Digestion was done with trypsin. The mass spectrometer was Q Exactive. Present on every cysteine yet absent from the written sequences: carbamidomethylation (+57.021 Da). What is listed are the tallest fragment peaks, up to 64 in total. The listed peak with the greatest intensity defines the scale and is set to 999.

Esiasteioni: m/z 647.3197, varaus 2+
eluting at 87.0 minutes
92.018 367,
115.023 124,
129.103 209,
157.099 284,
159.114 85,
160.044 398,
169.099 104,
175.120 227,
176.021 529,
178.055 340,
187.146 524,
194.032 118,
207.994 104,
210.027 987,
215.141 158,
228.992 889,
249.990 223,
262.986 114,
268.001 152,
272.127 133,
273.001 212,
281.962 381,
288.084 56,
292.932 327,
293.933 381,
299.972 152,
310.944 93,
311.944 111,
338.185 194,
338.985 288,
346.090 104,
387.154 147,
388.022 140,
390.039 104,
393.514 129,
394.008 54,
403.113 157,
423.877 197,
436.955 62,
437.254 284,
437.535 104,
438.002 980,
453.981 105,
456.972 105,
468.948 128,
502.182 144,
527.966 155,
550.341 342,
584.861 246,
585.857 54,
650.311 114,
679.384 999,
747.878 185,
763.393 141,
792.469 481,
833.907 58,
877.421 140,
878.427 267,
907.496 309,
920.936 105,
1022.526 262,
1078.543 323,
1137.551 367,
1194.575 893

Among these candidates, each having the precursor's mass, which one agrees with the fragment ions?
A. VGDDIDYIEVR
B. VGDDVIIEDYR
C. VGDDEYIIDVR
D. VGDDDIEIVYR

Answer: D

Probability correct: 0.99
Interpreted peaks:
175.120	y1
338.185	y2
437.254	y3
550.341	y4
679.384	y5
792.469	y6
907.496	y7
1022.526	y8
1137.551	y9
1194.575	y10
157.099	b2
272.127	b3
387.154	b4
502.182	b5
129.103	a2
288.084	GDD internal
346.090	DDD internal
403.113	GDDD internal